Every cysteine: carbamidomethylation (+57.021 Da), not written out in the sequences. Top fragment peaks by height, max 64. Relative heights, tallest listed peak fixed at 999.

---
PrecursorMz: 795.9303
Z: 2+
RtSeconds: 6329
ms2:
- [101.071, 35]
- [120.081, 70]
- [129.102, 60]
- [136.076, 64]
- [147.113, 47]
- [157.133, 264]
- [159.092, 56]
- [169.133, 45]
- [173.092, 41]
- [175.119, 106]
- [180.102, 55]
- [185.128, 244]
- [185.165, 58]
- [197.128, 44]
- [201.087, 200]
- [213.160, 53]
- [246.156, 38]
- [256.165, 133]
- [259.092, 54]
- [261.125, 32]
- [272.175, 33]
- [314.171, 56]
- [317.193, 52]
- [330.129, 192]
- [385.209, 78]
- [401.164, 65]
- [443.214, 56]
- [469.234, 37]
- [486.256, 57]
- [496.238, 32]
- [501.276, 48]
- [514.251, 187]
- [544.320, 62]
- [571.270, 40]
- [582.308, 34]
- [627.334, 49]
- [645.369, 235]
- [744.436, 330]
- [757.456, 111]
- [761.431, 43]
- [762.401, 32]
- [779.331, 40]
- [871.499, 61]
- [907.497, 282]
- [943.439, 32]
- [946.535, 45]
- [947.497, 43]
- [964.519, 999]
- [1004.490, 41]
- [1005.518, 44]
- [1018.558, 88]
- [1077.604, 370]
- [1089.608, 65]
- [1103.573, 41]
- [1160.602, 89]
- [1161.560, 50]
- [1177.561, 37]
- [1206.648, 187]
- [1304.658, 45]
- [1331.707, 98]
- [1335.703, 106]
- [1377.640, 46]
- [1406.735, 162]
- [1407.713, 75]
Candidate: AIAEELGYVTNLAAR - 0.99
Mods: none | Calculated mass: 1589.8413 Da | Precursor error: +3.0 ppm | Explained intensity: 70% | Cleavages seen: 12 of 14
What each peak is: imm(Y) = 136.076; a(2)+ = 157.133; int(AE-CO) = 173.092; y(1)+ = 175.119; b(2)+ = 185.128; int(AE) = 201.087; y(2)+ = 246.156; b(3)+ = 256.165; int(EE) = 259.092; int(IAE) = 314.171; y(3)+ = 317.193; int(AEE) = 330.129; b(4)+ = 385.209; int(IAEE) = 443.214; a(5)+ = 486.256; b(5)-H2O+ = 496.238; b(5)+ = 514.251; y(5)+ = 544.320; b(6)+ = 627.334; y(6)+ = 645.369; y(7)+ = 744.436; y(8)+ = 907.497; y(9)-NH3+ = 947.497; y(9)+ = 964.519; y(10)+ = 1077.604; y(11)+ = 1206.648; y(13)+ = 1406.735
Probable co-eluting peptide: LM[Oxidation]GNAAFNPISALTR (2+, m/z 796.42): b(2)+ = 261.125; y(7)+ = 757.456; y(8)+ = 871.499; y(10)+ = 1089.608; y(13)+ = 1331.707

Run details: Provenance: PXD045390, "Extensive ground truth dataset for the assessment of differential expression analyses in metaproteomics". The enzyme used for digestion was trypsin. Fragmentation was carried out by HCD, with Orbitrap Exploris 480 as the instrument.